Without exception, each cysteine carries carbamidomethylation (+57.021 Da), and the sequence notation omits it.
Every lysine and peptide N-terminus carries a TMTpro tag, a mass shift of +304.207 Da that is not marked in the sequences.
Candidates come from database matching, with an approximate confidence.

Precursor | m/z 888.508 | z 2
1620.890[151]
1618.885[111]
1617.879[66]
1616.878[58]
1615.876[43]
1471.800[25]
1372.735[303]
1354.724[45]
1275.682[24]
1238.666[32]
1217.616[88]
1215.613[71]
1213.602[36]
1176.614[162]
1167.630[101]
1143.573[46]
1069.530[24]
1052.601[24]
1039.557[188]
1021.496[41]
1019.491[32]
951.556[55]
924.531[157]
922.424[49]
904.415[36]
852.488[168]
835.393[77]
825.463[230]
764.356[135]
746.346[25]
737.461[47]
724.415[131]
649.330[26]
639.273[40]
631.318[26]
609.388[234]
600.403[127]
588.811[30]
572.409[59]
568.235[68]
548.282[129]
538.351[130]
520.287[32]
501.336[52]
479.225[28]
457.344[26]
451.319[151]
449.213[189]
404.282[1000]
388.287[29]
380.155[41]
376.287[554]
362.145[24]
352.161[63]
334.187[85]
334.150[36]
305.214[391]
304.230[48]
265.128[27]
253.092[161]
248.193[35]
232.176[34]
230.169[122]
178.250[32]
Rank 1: VPVHDVTDASK [99%]
Mods: only the fixed ones | Elemental formula: C66[13C]14H132N16[15N]4O24 | Bonds covered: 10 of 10 | Order not fixed by the main ion series: none
Annotation:
int(HD): 253.092
whole tag: 305.214
int(PVH): 334.187
int(VHD): 352.161
a1: 376.287
b1: 404.282
int(PVHD): 449.213
y1: 451.319
b2: 501.336
y7++: 520.287
y2: 538.351
int(PVHDV): 548.282
a3: 572.409
y8++: 588.811
b3: 600.403
y3: 609.388
int(PVHDVT): 649.330
y4: 724.415
b4: 737.461
y5: 825.463
b5: 852.488
y6: 924.531
b6: 951.556
y7: 1039.557
b7: 1052.601
b8: 1167.630
y8: 1176.614
b9: 1238.666
y9: 1275.682
y10-H2O: 1354.724
y10: 1372.735

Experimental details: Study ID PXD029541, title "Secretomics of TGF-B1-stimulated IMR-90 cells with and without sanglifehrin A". The origin of the sample is Homo sapiens. Recorded for this sample: strain: IMR-90; material: lung fibroblast culture supernatant (secretome); method: TMT multiplexed, Orbitrap Fusion Lumos; extract: tryptic peptides. Proteolysis was carried out with trypsin.